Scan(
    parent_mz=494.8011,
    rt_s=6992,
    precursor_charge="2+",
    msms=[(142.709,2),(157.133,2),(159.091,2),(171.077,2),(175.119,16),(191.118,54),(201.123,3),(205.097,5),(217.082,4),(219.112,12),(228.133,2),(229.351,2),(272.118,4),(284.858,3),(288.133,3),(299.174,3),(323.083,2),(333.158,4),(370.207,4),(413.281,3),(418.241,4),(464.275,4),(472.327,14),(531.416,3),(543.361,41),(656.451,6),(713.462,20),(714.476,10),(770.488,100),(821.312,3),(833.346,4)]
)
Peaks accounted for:
y1: 175.119
y4: 472.327
y5: 543.361
y6: 656.451
y7: 713.462
y8: 770.488
b2: 219.112
b4: 333.158
a2: 191.118
int(FG): 205.097
int(GGI): 228.133
int(GGIA): 299.174
Top hit: AFGGIAALLR
Match probability: 99%
PTMs: none
Protein match: Peptide chain release factor subunit 1 (prf1, M9SKY2)
Residues: 398-407
Residues whose order the peaks leave open: A1-F2, A7-L9

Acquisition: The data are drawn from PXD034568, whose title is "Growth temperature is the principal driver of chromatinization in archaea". Sample conditions: organism: Methanomassiliicoccus luminyensis; strain: DSM 25720; material: cells; extract: whole cell extract; time: 10 days growth. Peptides were generated by digestion with trypsin. Acquired on Q Exactive with HCD.